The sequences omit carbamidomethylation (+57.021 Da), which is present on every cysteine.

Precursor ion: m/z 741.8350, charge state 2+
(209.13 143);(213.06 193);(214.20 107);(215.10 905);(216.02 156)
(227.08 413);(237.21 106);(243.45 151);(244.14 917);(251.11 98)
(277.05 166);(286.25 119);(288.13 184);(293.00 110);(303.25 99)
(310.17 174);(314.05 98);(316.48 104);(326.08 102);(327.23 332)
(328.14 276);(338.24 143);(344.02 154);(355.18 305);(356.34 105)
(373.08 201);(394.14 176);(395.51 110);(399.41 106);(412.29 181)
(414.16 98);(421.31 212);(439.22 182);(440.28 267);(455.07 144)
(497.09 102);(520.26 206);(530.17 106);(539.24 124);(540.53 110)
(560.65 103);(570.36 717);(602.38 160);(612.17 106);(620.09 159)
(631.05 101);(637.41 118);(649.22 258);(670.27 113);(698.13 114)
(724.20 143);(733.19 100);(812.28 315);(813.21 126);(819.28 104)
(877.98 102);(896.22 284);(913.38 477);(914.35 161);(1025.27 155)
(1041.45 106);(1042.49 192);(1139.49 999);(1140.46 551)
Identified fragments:
y2	244.14
y3	373.08
y4	520.26
y5	649.22
y6	812.28
y7	913.38
y8	1042.49
y9	1139.49
b2	215.10
b3	344.02
y2-17	227.08
y3-18	355.18
b3-18	326.08
y9(2+) or b5	570.36
y3-18 13C	356.34
y6 13C	813.21
y7 13C	914.35
y9 13C	1140.46
Leading candidate: DVEPETYEFEPK, 99%
Monoisotopic mass: 1481.6562 Da; Bond coverage: 9 of 11; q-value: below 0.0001; Protein: UPF0736 protein YjbA (yjbA, O31597); Location: 125-136; Neutral mass: 1481.655 Da

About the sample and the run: Sample source (organism): Bacillus subtilis subsp. subtilis NCIB 3610 = ATCC 6051 = DSM 10. Sample details: strain: NCIB 3610; material: pellicle biofilm cells; time: 32 h. The protein sample was treated with trypsin for digestion. Fragmentation technique: HCD. Fragments were measured at unit resolution, so match them within 0.5 m/z.